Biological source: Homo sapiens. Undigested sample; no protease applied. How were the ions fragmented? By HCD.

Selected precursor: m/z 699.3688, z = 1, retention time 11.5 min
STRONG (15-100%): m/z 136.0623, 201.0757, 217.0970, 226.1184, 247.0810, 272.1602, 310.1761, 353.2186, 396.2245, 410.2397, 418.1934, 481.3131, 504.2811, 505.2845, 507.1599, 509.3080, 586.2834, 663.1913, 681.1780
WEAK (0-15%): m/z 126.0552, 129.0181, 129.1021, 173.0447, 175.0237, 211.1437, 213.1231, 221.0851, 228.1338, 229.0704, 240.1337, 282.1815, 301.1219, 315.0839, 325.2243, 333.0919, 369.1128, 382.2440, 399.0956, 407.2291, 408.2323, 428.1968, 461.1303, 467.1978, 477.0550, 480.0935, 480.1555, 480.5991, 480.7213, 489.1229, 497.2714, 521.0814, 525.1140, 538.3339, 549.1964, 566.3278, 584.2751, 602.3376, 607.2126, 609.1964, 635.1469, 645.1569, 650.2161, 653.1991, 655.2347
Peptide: LPAAGVGD
Probability: 0.98
Modifications: none; Precursor error: +2.3 ppm; Share of listed intensity explained: 31%; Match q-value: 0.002; Observed mass: 698.362 Da; Residues the ladder does not order: none
Peak annotations: 509.31 b6, 481.31 a6, 396.22 int(PAAGV), 586.28 y7, 353.22 b4, 410.24 b5, 418.19 y5, 566.33 b7, 228.13 int(AGV), 240.13 int(PAA), 211.14 b2, 282.18 b3, 325.22 a4, 538.33 a7, 382.24 a5